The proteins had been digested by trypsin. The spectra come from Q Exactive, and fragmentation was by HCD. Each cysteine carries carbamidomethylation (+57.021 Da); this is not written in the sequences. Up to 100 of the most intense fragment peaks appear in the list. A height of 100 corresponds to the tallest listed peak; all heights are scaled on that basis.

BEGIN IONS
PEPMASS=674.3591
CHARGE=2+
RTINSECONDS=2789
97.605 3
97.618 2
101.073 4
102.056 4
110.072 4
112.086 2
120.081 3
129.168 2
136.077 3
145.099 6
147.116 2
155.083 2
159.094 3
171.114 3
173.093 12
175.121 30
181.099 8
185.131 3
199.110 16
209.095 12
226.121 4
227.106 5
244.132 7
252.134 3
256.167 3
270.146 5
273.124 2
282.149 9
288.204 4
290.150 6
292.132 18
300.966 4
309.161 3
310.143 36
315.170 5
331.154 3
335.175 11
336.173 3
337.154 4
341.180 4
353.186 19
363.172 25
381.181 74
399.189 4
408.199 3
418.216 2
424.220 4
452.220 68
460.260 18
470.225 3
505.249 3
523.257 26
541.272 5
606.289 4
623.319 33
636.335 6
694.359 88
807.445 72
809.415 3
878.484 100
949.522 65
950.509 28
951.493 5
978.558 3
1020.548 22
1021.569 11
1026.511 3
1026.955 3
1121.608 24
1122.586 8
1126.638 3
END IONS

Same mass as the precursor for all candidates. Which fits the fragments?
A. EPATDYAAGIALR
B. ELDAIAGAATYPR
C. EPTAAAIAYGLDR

(C)
b and y ions with a match: 6 for A, 2 for B and 14 for C.

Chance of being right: 99%
Fragment matches: 175.121 -> y1 +R | 290.150 -> y2 +D | 460.260 -> y4 +GL | 623.319 -> y5 +Y | 694.359 -> y6 +A | 807.445 -> y7 +I | 878.484 -> y8 +A | 949.522 -> y9 +A | 1020.548 -> y10 +A | 1121.608 -> y11 +T | 227.106 -> b2 +EP | 399.189 -> b4 +TA | 470.225 -> b5 +A | 541.272 -> b6 +A | 273.124 -> y2-NH3 | 606.289 -> y5-NH3 | 209.095 -> b2-H2O | 310.143 -> b3-H2O | 381.181 -> b4-H2O | 452.220 -> b5-H2O | 523.257 -> b6-H2O | 636.335 -> b7-H2O | 102.056 -> a1 | 199.110 -> a2 | 145.099 -> internal-TA-CO | 155.083 -> internal-TA-H2O | 171.114 -> internal-GL | 173.093 -> internal-TA | 185.131 -> internal-AI | 226.121 -> internal-TAA-H2O | 244.132 -> internal-TAA | 256.167 -> internal-AAI | 270.146 -> internal-PTA | 292.132 -> internal-AYG | 315.170 -> internal-TAAA | 136.077 -> imm Y